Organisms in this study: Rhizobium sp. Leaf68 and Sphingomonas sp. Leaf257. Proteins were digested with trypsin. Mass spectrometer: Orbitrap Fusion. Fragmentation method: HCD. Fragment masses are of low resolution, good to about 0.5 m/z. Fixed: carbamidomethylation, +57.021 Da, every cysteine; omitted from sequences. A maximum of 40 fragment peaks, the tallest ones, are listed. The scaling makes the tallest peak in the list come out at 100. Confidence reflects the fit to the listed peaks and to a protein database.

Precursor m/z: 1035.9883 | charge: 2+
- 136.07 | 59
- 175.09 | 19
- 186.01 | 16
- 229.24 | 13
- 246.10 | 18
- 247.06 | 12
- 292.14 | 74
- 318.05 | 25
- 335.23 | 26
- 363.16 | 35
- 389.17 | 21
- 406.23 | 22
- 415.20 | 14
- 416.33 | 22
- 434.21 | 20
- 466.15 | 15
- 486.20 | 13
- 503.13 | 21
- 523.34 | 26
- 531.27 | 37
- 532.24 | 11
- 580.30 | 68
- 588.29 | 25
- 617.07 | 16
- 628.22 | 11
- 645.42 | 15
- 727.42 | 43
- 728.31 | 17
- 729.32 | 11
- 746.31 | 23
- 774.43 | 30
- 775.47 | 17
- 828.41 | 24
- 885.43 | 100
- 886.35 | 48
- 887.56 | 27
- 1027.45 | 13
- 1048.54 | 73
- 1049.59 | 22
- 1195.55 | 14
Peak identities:
* 175.09 = y1 +R
* 246.10 = y2 +A
* 466.15 = y4 +GY
* 523.34 = y5 +G
* 580.30 = y6 +G
* 727.42 = y7 +F
* 828.41 = y8 +T
* 885.43 = y9 +G
* 1048.54 = y10 +Y
* 1195.55 = y11 +F
* 292.14 = b3 +AGY
* 363.16 = b4 +A
* 434.21 = b5 +A
* 416.33 = b5-H2O
* 531.27 = b6-NH3
* 645.42 = b7-NH3
* 746.31 = b8-NH3
* 335.23 = a4
* 406.23 = a5
* 136.07 = imm Y
* 532.24 = b6-NH3 13C
* 728.31 = y7 13C
* 886.35 = y9 13C
* 1049.59 = y10 13C
Likeliest peptide: AGYAANNTLFYGTFGGGYAR
Chance of being right: 99%
Other possibilities: -
Molecular formula: C95H131N25O28 | Share of listed intensity explained: 75% | Observed mass: 2069.962 Da | Order taken from the database: A1-Y3, N6-L9, G17-Y18